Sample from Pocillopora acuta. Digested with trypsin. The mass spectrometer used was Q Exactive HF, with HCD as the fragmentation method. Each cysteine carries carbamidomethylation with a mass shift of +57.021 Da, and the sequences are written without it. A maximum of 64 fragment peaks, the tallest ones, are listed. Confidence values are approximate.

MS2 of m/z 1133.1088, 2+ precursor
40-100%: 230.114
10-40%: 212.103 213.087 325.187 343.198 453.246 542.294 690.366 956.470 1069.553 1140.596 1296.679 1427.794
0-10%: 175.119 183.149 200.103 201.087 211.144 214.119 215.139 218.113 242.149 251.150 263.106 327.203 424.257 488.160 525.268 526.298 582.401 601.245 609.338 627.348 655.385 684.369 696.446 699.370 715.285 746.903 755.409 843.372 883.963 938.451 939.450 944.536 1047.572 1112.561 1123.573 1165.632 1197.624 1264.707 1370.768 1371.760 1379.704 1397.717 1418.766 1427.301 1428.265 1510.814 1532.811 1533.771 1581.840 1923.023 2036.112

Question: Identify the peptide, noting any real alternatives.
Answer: NDEELNKLLAGVTIAQGGVLPN (prob. 98%)

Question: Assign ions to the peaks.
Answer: 183.149 (int(LP-CO)) | 200.103 (int(AQ)) | 211.144 (int(LP)) | 212.103 (y2-H2O) | 213.087 (y2-NH3) | 214.119 (int(GGV)) | 215.139 (int(TI)) | 230.114 (y2) | 242.149 (int(LAG)) | 325.187 (y3-H2O) | 327.203 (int(GGVL)) | 343.198 (y3) | 424.257 (y4-H2O) | 488.160 (b4) | 601.245 (b5) | 684.369 (y7) | 690.366 (b13-H2O^2) | 699.370 (b13^2) | 715.285 (b6) | 746.903 (b14-H2O^2) | 755.409 (y8) | 843.372 (b7) | 883.963 (b17^2) | 938.451 (b8-H2O) | 939.450 (b8-NH3) | 956.470 (b8) | 1069.553 (b9) | 1123.573 (b10-NH3) | 1140.596 (b10) | 1197.624 (b11) | 1296.679 (b12) | 1379.704 (b13-H2O) | 1397.717 (b13) | 1510.814 (b14) | 1581.840 (b15) | 1923.023 (b19) | 2036.112 (b20)

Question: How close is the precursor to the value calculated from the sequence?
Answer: The theoretical m/z is 1133.1079, which gives an error of +0.8 ppm.

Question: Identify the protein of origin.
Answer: Histone H2A (pdam_00011940, A0A3M6TZZ2, Pocillopora damicornis), residues 141 to 162; the same sequence is also encoded elsewhere (other genes: 14).